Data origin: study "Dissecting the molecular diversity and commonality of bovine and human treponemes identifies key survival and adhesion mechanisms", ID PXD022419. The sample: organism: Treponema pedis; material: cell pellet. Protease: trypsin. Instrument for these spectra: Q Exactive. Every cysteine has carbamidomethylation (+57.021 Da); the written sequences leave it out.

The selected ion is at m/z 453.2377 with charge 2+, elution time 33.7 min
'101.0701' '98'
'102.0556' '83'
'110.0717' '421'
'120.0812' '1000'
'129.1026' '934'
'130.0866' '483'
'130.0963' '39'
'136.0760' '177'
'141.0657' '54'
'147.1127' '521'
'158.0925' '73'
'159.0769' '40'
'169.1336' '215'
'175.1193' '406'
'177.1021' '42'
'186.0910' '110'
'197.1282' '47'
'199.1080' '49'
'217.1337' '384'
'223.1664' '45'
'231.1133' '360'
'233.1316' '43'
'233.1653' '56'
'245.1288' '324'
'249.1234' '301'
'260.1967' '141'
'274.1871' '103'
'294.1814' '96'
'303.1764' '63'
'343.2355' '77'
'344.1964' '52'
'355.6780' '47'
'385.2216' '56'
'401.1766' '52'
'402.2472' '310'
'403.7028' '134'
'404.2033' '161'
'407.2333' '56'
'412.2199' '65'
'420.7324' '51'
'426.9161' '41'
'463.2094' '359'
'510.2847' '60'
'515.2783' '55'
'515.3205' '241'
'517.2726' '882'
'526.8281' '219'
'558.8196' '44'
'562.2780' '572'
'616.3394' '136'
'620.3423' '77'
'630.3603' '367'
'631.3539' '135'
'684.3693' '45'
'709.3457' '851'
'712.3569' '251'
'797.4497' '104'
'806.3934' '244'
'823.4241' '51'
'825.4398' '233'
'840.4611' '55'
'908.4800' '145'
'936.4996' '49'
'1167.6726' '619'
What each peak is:
- immonium F, 120.0812
- y1-NH3, 158.0925
- a2, 169.1336
- y1, 175.1193
- b2, 197.1282
- y3, 303.1764
- b3, 344.1964
- y7++, 403.7028
- y4, 463.2094
- y5, 562.2780
- y6, 709.3457
- y7, 806.3934
Assignment: VPFVCGAR, 99%
Modifications: only the fixed ones
Monoisotopic mass: 904.4589 Da
Intensity explained: 30%
Bonds covered: 6 of 7
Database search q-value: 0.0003
Observed mass: 904.461 Da